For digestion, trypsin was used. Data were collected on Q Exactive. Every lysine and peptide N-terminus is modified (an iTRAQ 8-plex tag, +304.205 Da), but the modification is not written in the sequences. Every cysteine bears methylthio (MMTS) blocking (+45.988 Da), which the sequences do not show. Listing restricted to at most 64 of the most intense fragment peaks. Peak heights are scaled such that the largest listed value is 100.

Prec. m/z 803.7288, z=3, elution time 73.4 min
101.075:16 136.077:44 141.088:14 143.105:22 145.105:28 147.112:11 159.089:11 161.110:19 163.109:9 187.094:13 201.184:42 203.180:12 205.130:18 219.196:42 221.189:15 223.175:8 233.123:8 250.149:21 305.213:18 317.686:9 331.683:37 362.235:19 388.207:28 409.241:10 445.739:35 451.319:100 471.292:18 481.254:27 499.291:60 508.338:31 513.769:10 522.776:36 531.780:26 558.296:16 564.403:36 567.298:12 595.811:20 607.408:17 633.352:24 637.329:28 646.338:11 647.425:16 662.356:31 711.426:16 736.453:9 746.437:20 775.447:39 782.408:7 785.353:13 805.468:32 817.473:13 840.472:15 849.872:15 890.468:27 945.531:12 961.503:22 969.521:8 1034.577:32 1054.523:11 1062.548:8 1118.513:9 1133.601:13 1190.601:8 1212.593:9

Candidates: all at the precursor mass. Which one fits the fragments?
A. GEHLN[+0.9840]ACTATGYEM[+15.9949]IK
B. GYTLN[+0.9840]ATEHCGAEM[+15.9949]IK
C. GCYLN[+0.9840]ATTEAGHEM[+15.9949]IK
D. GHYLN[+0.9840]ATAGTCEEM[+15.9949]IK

Select D (GHYLN[+0.9840]ATAGTCEEM[+15.9949]IK).

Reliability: 0.99
Annotated peaks: imm Y (136.077); b2(2+) (250.149); intact tag (305.213); b3(2+) (331.683); b1 (362.235); b5(2+) (445.739); y1 (451.319); a2 (471.292); b6(2+) (481.254); b2 (499.291); b7-H2O(2+) (522.776); b7(2+) (531.780); b8-H2O(2+) (558.296); y2 (564.403); b8(2+) (567.298); b9(2+) (595.811); b10-H2O(2+) (637.329); b10(2+) (646.338); b3 (662.356); y3 (711.426); b4 (775.447); b12(2+) (785.353); y4 (840.472); b13(2+) (849.872); b5 (890.468); b6 (961.503); y5 (969.521); y6-CH4SO (1054.523); b7 (1062.548); y6 (1118.513); b8 (1133.601); b9 (1190.601); y8-CH4SO (1212.593)